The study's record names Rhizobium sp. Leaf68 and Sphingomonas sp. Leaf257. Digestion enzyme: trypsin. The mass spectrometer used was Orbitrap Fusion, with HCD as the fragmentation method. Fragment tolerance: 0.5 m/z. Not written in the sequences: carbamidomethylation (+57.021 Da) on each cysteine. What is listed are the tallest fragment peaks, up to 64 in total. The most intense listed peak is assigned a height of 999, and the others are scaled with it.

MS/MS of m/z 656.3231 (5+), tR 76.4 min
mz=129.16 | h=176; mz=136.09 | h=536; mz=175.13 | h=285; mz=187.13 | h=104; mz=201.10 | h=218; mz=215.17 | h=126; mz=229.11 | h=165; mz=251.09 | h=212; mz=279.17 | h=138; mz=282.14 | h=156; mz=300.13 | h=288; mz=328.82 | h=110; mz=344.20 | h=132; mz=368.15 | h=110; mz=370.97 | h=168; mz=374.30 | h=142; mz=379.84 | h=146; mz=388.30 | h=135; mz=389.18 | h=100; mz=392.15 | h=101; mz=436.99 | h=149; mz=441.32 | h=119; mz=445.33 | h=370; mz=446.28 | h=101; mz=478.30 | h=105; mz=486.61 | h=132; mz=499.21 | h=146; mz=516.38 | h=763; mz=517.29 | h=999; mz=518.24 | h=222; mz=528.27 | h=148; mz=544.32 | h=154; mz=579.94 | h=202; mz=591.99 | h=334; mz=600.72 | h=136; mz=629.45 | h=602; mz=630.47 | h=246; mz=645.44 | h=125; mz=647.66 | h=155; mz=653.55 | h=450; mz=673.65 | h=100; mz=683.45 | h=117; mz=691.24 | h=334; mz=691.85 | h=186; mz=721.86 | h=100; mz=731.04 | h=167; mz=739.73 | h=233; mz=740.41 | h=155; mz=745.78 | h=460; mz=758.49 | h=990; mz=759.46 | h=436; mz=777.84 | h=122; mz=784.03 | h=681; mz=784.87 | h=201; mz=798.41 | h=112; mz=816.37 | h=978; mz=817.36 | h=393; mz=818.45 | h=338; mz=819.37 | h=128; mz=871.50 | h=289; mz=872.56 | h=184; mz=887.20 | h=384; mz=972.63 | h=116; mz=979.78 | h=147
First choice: KAGMEPSDIDYINAHGTSTMADTIELAAAKR, probability 0.99
Elemental formula: C138H225N39O49S2
Calculated monoisotopic mass: 3276.5755 Da
Precursor mass error: +1.1 ppm
Bonds covered: 20 of 30
Precursor neutral mass: 3276.579 Da
Order taken from the database: K1-G3, P6-D8, N13-A14, H15-T19, A29-K30
Fragment matches:
mz=129.16 | h=176 | annotation=b_3++; mz=136.09 | h=536 | annotation=immonium Y; mz=175.13 | h=285 | annotation=y_1; mz=187.13 | h=104 | annotation=?; mz=201.10 | h=218 | annotation=?; mz=215.17 | h=126 | annotation=?; mz=229.11 | h=165 | annotation=a_3; mz=251.09 | h=212 | annotation=?; mz=279.17 | h=138 | annotation=?; mz=282.14 | h=156 | annotation=?; mz=300.13 | h=288 | annotation=?; mz=328.82 | h=110 | annotation=?; mz=344.20 | h=132 | annotation=?; mz=368.15 | h=110 | annotation=?; mz=370.97 | h=168 | annotation=?; mz=374.30 | h=142 | annotation=y_3; mz=379.84 | h=146 | annotation=y_7++; mz=388.30 | h=135 | annotation=b_4; mz=389.18 | h=100 | annotation=?; mz=392.15 | h=101 | annotation=?; mz=436.99 | h=149 | annotation=?; mz=441.32 | h=119 | annotation=?; mz=445.33 | h=370 | annotation=y_4; mz=446.28 | h=101 | annotation=y_4 isotope; mz=478.30 | h=105 | annotation=?; mz=486.61 | h=132 | annotation=?; mz=499.21 | h=146 | annotation=?; mz=516.38 | h=763 | annotation=y_5; mz=517.29 | h=999 | annotation=b_5; mz=518.24 | h=222 | annotation=b_5 isotope; mz=528.27 | h=148 | annotation=?; mz=544.32 | h=154 | annotation=y_10++; mz=579.94 | h=202 | annotation=y_11++; mz=591.99 | h=334 | annotation=y_17+++; mz=600.72 | h=136 | annotation=?; mz=629.45 | h=602 | annotation=y_6; mz=630.47 | h=246 | annotation=y_6 isotope; mz=645.44 | h=125 | annotation=y_12++; mz=647.66 | h=155 | annotation=?; mz=653.55 | h=450 | annotation=?; mz=673.65 | h=100 | annotation=?; mz=683.45 | h=117 | annotation=?; mz=691.24 | h=334 | annotation=y_20+++; mz=691.85 | h=186 | annotation=?; mz=721.86 | h=100 | annotation=?; mz=731.04 | h=167 | annotation=?; mz=739.73 | h=233 | annotation=?; mz=740.41 | h=155 | annotation=?; mz=745.78 | h=460 | annotation=y_21+++; mz=758.49 | h=990 | annotation=y_7; mz=759.46 | h=436 | annotation=y_7 isotope; mz=777.84 | h=122 | annotation=?; mz=784.03 | h=681 | annotation=y_22+++; mz=784.87 | h=201 | annotation=?; mz=798.41 | h=112 | annotation=b_8-H2O; mz=816.37 | h=978 | annotation=b_8; mz=817.36 | h=393 | annotation=b_8 isotope; mz=818.45 | h=338 | annotation=?; mz=819.37 | h=128 | annotation=?; mz=871.50 | h=289 | annotation=y_8; mz=872.56 | h=184 | annotation=y_8 isotope; mz=887.20 | h=384 | annotation=y_17++; mz=972.63 | h=116 | annotation=y_9; mz=979.78 | h=147 | annotation=y_19++